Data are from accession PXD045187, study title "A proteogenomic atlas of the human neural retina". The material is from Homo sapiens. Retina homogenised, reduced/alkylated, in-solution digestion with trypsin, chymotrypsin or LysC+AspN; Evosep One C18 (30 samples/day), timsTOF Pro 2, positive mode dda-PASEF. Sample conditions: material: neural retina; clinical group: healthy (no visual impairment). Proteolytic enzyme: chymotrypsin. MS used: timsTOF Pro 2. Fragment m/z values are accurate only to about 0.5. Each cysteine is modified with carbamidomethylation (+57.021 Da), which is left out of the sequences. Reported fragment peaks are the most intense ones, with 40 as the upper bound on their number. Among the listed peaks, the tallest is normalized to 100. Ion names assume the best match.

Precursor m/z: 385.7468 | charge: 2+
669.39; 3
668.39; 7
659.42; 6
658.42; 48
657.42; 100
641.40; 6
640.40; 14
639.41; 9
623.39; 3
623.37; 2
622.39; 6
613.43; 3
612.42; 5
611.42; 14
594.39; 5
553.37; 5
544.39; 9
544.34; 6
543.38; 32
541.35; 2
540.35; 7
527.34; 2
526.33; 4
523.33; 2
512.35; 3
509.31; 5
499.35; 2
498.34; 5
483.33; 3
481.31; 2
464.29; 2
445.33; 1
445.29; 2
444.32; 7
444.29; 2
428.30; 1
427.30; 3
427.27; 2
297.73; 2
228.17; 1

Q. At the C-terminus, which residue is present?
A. The residue is leucine or isoleucine (L/I).

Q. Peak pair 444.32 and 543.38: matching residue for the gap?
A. Between the peaks lies a gap of 99.06, matching valine (V), for which the residue mass is 99.07.

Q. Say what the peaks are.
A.
- y_4, 444.32
- y_5 +V, 543.38
- y_6 +N, 657.42
- b_2 +IN, 228.17
- b_4 +VR, 483.33
- b_5 +G, 540.35
- b_6 +V, 639.41
- y_4-17, 427.30
- y_5-17, 526.33
- y_6-17, 640.40
- b_5-17, 523.33
- b_6-17, 622.39
- a_5, 512.35
- a_6, 611.42
- y_4 iso1, 445.29
- b_5 iso1, 541.35
- y_5 iso1, 544.34
- b_6-17 iso1, 623.37
- y_6-17 iso1, 641.40
- y_6 iso1, 658.42

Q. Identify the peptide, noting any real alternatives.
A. INVRGVL (near certain)

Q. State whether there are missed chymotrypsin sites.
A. Missed sites: 0.

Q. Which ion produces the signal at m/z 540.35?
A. You are looking at b_5 at m/z 540.35, which corresponds to the first 5 residues (INVRG), charge 1+.